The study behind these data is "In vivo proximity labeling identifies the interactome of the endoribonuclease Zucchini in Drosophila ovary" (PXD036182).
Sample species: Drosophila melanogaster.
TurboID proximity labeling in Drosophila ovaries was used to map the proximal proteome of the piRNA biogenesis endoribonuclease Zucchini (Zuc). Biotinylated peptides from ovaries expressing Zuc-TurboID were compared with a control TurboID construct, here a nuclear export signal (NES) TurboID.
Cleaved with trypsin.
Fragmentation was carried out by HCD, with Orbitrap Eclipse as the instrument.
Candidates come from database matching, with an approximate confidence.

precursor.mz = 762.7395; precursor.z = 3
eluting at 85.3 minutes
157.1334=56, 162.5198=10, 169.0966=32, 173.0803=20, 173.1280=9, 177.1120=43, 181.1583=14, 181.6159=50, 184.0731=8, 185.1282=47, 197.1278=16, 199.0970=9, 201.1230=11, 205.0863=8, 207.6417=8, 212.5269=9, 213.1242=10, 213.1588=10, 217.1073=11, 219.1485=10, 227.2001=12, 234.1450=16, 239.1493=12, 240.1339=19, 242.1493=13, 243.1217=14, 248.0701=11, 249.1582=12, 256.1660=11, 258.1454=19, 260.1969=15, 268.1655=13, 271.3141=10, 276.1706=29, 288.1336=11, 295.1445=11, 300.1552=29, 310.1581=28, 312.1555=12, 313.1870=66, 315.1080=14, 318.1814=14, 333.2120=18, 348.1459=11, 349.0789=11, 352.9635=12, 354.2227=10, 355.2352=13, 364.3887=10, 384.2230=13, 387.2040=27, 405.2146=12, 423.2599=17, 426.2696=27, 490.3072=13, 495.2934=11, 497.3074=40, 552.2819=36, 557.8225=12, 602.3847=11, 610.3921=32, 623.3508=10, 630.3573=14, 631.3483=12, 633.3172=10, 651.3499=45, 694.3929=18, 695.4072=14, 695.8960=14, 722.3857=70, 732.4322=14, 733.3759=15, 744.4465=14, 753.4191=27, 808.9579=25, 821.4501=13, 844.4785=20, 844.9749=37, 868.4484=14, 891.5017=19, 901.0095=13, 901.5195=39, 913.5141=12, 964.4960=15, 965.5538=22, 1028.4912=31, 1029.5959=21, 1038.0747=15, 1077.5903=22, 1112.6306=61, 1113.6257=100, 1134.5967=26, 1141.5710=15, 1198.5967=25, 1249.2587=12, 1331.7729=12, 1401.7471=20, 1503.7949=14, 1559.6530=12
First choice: [Carbamidomethyl]-LSFFVAVPAVGLC[Carbamidomethyl]M[Oxidation]LNAYLK
Probability correct: 0.75
Next best: something else (0.25)
Observed mass: 2285.197 Da
Peak labels:
240.1339,b2-H2O
258.1454,b2
260.1969,y2
387.2040,b3-H2O
405.2146,b3
423.2599,y3
552.2819,b4
623.3508,a5
651.3499,b5
694.3929,a6
722.3857,b6
733.3759,y13^2+
821.4501,b7
964.4960,y8-CH4SO
1028.4912,y8
1134.5967,y10-CH4SO
1141.5710,y9
1198.5967,y10
1401.7471,y13-CH4SO